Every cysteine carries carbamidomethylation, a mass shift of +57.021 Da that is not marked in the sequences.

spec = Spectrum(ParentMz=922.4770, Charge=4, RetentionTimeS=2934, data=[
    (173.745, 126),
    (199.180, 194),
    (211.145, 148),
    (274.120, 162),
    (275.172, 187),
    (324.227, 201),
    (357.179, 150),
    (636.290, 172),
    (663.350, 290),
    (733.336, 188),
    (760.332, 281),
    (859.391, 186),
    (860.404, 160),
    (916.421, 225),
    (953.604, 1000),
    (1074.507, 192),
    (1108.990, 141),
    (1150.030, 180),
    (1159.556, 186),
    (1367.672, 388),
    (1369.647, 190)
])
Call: IAMFCHVGPEQVVNVHDVNSTYHVPLLLLEQK (prob. 0.60)
Measured neutral mass: 3685.879 Da
Peaks accounted for: 953.604 (y8); 1367.672 (b24 2+); 760.332 (b6); 916.421 (b8); 1369.647 (b12); 275.172 (y2); 1159.556 (b21-NH3 2+); 859.391 (b7); 357.179 (internal EQV); 211.145 (internal PL)

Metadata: Source organism: Saccharomyces cerevisiae. Protein cleavage by trypsin.